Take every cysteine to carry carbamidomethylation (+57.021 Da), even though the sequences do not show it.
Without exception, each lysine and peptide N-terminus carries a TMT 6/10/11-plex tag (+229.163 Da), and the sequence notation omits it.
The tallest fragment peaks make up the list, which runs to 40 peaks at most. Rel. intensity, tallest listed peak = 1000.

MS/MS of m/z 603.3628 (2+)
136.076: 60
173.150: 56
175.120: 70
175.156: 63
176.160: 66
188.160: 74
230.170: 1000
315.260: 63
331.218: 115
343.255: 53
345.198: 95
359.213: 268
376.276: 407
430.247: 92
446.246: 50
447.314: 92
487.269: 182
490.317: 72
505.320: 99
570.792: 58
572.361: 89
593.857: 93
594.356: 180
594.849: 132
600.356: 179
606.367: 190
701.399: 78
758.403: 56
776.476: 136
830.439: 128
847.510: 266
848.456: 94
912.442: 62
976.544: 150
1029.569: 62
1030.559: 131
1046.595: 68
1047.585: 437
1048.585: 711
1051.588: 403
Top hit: EAGITEK
Reliability: firm
Alternative assignments: nothing close
Modifications: only the fixed ones; Calculated monoisotopic mass: 1204.7069 Da; Error: +3.4 ppm; Matched intensity: 53%; Bonds covered: 6 of 6; Protein match: Triosephosphate isomerase (Tpi1, P17751); Species: Mus musculus; Neutral mass: 1204.711 Da
Fragment annotation:
136.076: 60 unknown
173.150: 56 unknown
175.120: 70 unknown
175.156: 63 unknown
176.160: 66 unknown
188.160: 74 unknown
230.170: 1000 cleaved tag
315.260: 63 unknown
331.218: 115 a1
343.255: 53 unknown
345.198: 95 unknown
359.213: 268 b1
376.276: 407 y1
430.247: 92 b2
446.246: 50 unknown
447.314: 92 unknown
487.269: 182 b3
490.317: 72 unknown
505.320: 99 y2
570.792: 58 unknown
572.361: 89 a4
593.857: 93 unknown
594.356: 180 precursor-H2O^2
594.849: 132 precursor-NH3^2
600.356: 179 b4
606.367: 190 y3
701.399: 78 b5
758.403: 56 unknown
776.476: 136 y5
830.439: 128 b6
847.510: 266 y6
848.456: 94 unknown
912.442: 62 unknown
976.544: 150 unknown
1029.569: 62 unknown
1030.559: 131 unknown
1046.595: 68 unknown
1047.585: 437 unknown
1048.585: 711 unknown
1051.588: 403 unknown

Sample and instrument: Species of origin: Mus musculus. The sample: material: bone marrow myeloid progenitor cells (Lineage- Sca1- Kit+); genotypes mixed: control (Elp3 floxed) and Elp3-deficient (Elp3 floxed vav-iCre), 3 each. Proteins were cut into peptides with trypsin. Run on Q Exactive.